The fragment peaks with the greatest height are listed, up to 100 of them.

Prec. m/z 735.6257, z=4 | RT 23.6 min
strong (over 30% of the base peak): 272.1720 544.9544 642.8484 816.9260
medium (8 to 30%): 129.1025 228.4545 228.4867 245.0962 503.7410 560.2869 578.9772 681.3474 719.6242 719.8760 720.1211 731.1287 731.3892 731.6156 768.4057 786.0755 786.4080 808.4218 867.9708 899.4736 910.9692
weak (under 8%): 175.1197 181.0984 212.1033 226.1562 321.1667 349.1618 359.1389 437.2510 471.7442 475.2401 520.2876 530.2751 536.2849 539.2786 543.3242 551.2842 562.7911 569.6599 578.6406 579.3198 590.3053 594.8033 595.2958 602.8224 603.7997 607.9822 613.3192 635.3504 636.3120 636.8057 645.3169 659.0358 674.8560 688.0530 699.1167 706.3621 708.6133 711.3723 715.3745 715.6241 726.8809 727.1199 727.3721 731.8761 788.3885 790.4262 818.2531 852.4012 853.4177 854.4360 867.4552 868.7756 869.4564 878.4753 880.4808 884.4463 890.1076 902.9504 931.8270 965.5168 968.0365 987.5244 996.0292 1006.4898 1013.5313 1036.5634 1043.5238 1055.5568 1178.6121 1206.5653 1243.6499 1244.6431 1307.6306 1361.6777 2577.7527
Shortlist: {"M(ox)PGGPKPGGGPGLSTPGGHPKPPHRGGGEPR": "99%"}
Chemical formula: C126H199N43O37S
Precursor error: +0.1 ppm
Cleavages seen: 16 of 30
Protein: Splicing factor, proline- and glutamine-rich (SFPQ, P23246)
Protein positions: 212-242
Organism: Homo sapiens
Measured neutral mass: 2938.474 Da
Order taken from the database: M1-P2, P5-K6, P20-K21, P22-E29
Peaks accounted for: 175.1197 is y1, 272.1720 is y2, 530.2751 is y10^2, 642.8484 is y12^2, 711.3723 is y13^2, 768.4057 is y15^2, 816.9260 is y16^2, 544.9544 is y16^3, 867.4552 is y17^2, 578.6406 is y17^3, 910.9692 is y18^2, 996.0292 is y20^2, 1178.6121 is y25^2, 786.0755 is y25^3, 245.0962 is b2, 359.1389 is b4, 681.3474 is b7, 852.4012 is b10, 475.2401 is b11^2, 1006.4898 is b12, 503.7410 is b12^2, 560.2869 is b13^2, 603.7997 is b14^2, 1307.6306 is b15, 890.1076 is b29^3, 731.3892 is y14-NH3^2, 808.4218 is y16-NH3^2, 987.5244 is y20-NH3^2, 181.0984 is b2-CH4SO, 520.2876 is b6-CH4SO, 551.2842 is b13-H2O^2, 594.8033 is b14-H2O^2, 595.2958 is b14-NH3^2, 1243.6499 is b15-CH4SO, 645.3169 is b15-H2O^2, 719.6242 is prec-CH4SO^4, 731.1287 is prec-H2O^4, 212.1033 is internal PGG, 226.1562 is internal PK, 349.1618 is internal PGGH, 437.2510 is internal PGGPK, 719.8760 is prec-CH4SO^4 isotope, 720.1211 is prec-CH4SO^4 2nd isotope, 786.4080 is y25^3 isotope, 1244.6431 is b15-CH4SO isotope

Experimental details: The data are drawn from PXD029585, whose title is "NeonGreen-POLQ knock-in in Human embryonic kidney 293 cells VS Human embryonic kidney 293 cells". Sample organism: Homo sapiens. Recorded for this sample: strain: HEK-293T; material: nuclear extract; extract: mNeonGreen-Trap immunoprecipitation. Proteolytic enzyme: trypsin. Acquisition: HCD on Orbitrap Exploris 480.